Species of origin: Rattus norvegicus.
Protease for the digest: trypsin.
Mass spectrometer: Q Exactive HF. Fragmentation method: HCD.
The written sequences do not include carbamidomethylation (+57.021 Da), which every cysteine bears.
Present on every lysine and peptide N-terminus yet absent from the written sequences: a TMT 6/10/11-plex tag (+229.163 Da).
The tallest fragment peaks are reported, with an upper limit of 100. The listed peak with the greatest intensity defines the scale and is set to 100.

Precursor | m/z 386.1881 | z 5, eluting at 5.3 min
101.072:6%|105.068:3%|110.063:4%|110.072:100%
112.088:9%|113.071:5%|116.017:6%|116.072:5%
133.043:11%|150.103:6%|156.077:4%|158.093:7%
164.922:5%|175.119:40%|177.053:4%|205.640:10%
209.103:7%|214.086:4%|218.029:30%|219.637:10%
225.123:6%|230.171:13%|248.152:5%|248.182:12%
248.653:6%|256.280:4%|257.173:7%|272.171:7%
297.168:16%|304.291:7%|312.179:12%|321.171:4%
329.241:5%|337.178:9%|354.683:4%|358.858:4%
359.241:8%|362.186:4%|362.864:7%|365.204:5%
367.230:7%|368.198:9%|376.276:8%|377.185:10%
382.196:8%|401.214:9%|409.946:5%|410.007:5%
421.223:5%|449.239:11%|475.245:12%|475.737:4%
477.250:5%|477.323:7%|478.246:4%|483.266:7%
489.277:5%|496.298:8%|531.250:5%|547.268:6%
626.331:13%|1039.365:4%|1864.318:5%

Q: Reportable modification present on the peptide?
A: None.

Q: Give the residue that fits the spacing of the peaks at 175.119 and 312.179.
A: Difference 137.060, in line with histidine (H) (residue mass 137.059).

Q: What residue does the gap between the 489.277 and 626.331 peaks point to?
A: A gap of 137.054 fits histidine (H), residue mass 137.059.

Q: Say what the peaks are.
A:
y1 +R: 175.119
y2 +H: 312.179
y3 +H: 449.239
y3^2+: 225.123
b1 +V: 329.241
b2 +C: 489.277
b3 +H: 626.331
b4^2+ +H: 382.196
y1-17: 158.093
y5-17^2+: 337.178
y6-17^2+: 401.214
Q immonium: 101.072
H immonium: 110.072
R-17 immonium: 112.088
C(cam) immonium: 133.043
intact tag: 230.171

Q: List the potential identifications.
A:
1. VCHHADCQQLHHR (very high)